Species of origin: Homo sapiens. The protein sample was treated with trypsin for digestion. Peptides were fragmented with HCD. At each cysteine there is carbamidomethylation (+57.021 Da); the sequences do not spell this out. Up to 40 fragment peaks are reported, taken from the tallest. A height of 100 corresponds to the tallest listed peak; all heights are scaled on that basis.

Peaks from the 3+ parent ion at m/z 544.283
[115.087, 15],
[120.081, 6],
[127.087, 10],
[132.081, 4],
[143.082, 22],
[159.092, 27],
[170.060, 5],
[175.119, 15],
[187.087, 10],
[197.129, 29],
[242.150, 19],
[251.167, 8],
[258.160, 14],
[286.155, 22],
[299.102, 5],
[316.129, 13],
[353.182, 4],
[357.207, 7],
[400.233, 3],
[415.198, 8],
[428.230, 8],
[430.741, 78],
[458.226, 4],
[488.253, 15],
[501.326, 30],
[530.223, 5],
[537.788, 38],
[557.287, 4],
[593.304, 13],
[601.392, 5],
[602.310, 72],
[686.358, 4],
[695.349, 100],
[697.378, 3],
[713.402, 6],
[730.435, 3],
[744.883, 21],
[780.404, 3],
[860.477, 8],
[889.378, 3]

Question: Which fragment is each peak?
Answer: 175.119: y(1)+ | 501.326: y(4)+ | 251.167: y(4)++ | 713.402: y(6)+ | 357.207: y(6)++ | 860.477: y(7)+ | 430.741: y(7)++ | 488.253: y(8)++ | 537.788: y(9)++ | 602.310: y(10)++ | 695.349: y(11)++ | 744.883: y(12)++ | 780.404: y(13)++ | 143.082: b(2)+ | 242.150: b(3)+ | 428.230: b(4)+ | 593.304: y(10)-H2O++ | 115.087: a(2)+ | 400.233: a(4)+ | 258.160: internal VW-CO | 286.155: internal VW | 316.129: internal WE | 415.198: internal VWE | 530.223: internal WEVD | 120.081: Imm-F | 159.092: Imm-W

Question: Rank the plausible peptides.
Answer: AAVWEVDFPDVARR, 0.99

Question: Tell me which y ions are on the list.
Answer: y1, y4, y6, y7, y8, y9, y10, y11, y12 and y13.